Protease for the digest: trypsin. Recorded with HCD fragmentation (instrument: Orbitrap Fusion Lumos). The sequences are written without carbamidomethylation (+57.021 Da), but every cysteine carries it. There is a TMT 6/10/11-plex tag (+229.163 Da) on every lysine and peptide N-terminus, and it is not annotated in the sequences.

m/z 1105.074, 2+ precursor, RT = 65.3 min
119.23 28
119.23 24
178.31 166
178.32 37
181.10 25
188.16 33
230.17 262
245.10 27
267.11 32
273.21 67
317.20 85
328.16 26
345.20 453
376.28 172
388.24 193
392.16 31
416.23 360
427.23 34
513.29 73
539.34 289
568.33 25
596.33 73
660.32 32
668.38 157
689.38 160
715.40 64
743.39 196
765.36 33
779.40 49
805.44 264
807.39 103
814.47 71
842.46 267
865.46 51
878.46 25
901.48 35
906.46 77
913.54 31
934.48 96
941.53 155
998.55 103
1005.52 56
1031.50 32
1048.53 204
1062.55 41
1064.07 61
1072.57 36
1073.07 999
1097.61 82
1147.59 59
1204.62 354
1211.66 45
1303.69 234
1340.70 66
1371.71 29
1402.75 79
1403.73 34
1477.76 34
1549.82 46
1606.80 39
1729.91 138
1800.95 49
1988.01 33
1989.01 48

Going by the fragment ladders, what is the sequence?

The precursor at m/z 1105.074 with charge 2+ has a neutral mass of 2208.133 Da.

y series from the C-terminal end, starting value H2O + H+ (19.018):
y1 376.28: +357.26 = K(+229.16)
y2 539.34: +163.06 = Y
y3 668.38: +129.04 = E
y4 805.44: +137.06 = H
y5 934.48: +129.04 = E
y6 1048.53: +114.05 = N
y7 1147.59: +99.06 = V
y8 1204.62: +57.03 = G
y9 1303.69: +99.07 = V
y10 1402.75: +99.06 = V
y11 1549.82: +147.07 = F
Last y ion to whole peptide (MH+): 659.32 = a gap, left open

Series: b; read from: N-terminus; start: a proton (1.007):
b1 345.20: +344.19 = D with the terminal +229.16
b2 416.23: +71.03 = A
b3 513.29: +97.06 = P
b4 660.32: +147.03 = M(+15.99)
b5 807.39: +147.07 = F
b6 906.46: +99.07 = V
b? 1062.55: +156.09 = possibly R, or G + V (order not shown)

The spectrum is assigned to DAPM(ox)FVVGVNEHEYK, calculated mass 2208.129 Da.

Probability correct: 99%
What each peak is:
230.17  tag ion
245.10  internal PM(ox)
267.11  internal EH
317.20  a_1
345.20  b_1
376.28  y_1
388.24  a_2
392.16  internal PM(ox)F
416.23  b_2
513.29  b_3
539.34  y_2
596.33  b_4-CH4SO
660.32  b_4
668.38  y_3
743.39  b_5-CH4SO
779.40  a_5
805.44  y_4
807.39  b_5
842.46  b_6-CH4SO
878.46  a_6
906.46  b_6
934.48  y_5
941.53  b_7-CH4SO
998.55  b_8-CH4SO
1031.50  y_6-NH3
1048.53  y_6
1062.55  b_8
1073.07  p-CH4SO++
1147.59  y_7
1204.62  y_8
1211.66  b_10-CH4SO
1303.69  y_9
1340.70  b_11-CH4SO
1402.75  y_10
1477.76  b_12-CH4SO
1549.82  y_11
1606.80  b_13-CH4SO
1729.91  y_13-CH4SO
1800.95  y_14-CH4SO